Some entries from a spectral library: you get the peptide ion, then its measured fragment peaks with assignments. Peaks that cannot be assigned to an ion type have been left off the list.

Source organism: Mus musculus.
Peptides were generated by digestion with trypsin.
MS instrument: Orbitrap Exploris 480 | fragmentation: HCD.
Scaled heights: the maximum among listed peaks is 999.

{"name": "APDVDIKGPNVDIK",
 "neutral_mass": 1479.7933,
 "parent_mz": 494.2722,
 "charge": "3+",
 "peaks": [[129.102, 999, "y(1)-H2O"], [130.086, 278, "y(1)-NH3"], [141.102, 433, "a(2)"], [147.113, 585, "y(1)"], [169.097, 220, "b(2)"], [242.186, 89, "y(2)-H2O"], [260.196, 649, "y(2)"], [269.125, 42, "int. GPN"], [284.124, 87, "b(3)"], [312.157, 114, "int. PDV"], [330.129, 316, "int. DVD"], [368.192, 35, "int. GPNV"], [375.229, 161, "y(3)"], [426.197, 102, "int. PNVD"], [435.757, 87, "y(8)(2+)"], [443.214, 37, "int. DVDI"], [470.594, 70, "y(13)(3+)"], [474.293, 40, "y(4)"], [492.300, 62, "y(9)(2+)"], [498.220, 52, "b(5)"], [540.267, 62, "int. PDVDI"], [541.300, 118, "y(10)-NH3(2+)"], [549.809, 67, "y(10)(2+)"], [588.337, 56, "y(5)"], [599.341, 53, "y(11)(2+)"], [611.313, 225, "b(6)"], [656.857, 128, "y(12)(2+)"], [685.389, 123, "y(6)"], [724.399, 182, "y(7)-H2O"], [742.407, 599, "y(7)"], [870.507, 216, "y(8)"], [983.598, 45, "y(9)"]]}
P(correct): 99%